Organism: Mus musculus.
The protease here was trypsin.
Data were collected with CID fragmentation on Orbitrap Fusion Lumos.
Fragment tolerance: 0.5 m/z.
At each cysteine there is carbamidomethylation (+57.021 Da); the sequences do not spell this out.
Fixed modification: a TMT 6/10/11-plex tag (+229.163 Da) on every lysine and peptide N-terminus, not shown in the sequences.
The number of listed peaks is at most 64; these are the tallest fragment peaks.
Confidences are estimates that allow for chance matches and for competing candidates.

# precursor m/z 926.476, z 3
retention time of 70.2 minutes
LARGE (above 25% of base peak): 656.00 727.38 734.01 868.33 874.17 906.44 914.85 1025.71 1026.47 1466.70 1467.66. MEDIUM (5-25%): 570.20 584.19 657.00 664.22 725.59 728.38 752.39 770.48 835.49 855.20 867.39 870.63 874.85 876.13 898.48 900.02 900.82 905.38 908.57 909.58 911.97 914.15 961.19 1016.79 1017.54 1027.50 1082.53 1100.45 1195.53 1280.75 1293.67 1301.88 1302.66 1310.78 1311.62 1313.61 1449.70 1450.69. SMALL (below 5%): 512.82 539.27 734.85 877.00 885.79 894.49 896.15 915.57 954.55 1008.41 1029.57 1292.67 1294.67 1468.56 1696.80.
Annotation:
  727.38 y7
  1026.47 y10
  1310.78 y13
  656.00 y13^2
  1466.70 b14
  734.01 b14^2
  961.19 b19^2
  1025.71 b20^2
  1301.88 b26^2
  868.33 b26^3
  1449.70 b14-17
  876.13 b17^2 or y18^2
  1016.79 b20-18^2 or b20-17^2
  728.38 y7 M+1
  1027.50 y10 M+1
  1311.62 y13 M+1
  1450.69 b14-17 M+1
  1467.66 b14 M+1
Ranking:
* GSTGPAGIRGPNGDAGRP[Oxidation]GEPGLMGPR via the M+1 peak [leaning]
* GSTGPAGIRGPNGDAGRPGEP[Oxidation]GLMGPR via the M+1 peak [doubtful]
From protein: Collagen alpha-2(I) chain (Col1a2, Q01149)